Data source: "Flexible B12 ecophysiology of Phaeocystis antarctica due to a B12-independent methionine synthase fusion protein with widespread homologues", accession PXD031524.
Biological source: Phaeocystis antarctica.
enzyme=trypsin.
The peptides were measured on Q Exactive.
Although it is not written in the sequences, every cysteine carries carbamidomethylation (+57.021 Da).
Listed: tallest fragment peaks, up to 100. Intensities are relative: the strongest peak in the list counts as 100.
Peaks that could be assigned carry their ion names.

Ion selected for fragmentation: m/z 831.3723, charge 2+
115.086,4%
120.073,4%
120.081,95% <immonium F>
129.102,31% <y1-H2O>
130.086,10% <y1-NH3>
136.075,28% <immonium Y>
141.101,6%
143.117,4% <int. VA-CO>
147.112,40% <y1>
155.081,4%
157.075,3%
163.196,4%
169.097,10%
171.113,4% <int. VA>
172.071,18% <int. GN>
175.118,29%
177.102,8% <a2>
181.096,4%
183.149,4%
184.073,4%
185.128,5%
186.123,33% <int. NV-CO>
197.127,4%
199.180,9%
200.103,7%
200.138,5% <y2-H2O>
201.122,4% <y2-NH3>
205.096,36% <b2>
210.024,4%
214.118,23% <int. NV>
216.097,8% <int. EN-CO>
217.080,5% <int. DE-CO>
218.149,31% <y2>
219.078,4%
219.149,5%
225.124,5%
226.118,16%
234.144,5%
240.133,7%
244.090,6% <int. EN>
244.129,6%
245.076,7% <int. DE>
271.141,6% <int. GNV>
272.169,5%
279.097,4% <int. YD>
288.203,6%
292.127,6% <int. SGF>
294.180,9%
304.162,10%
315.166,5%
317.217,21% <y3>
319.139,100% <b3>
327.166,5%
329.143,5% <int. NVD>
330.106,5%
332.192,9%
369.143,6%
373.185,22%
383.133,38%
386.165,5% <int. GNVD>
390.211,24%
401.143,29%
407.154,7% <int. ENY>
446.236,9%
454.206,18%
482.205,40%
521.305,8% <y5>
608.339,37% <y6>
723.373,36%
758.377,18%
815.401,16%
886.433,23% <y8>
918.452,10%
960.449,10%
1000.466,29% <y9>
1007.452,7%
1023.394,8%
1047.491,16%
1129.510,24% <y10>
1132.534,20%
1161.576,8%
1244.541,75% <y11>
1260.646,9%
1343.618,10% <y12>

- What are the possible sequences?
  FGNVDENYDSGFVAK
Estimated confidence: secure, 99%

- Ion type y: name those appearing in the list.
  y1, y2, y3, y5, y6, y8, y9, y10, y11 and y12.

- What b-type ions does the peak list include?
  b2 and b3.

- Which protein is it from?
  Uncharacterized protein (PANT1444_LOCUS5053, A0A7S0E908), residues 290 to 304.

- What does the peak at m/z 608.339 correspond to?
  m/z 608.339 is y6: the last 6 residues (SGFVAK), charge 1+.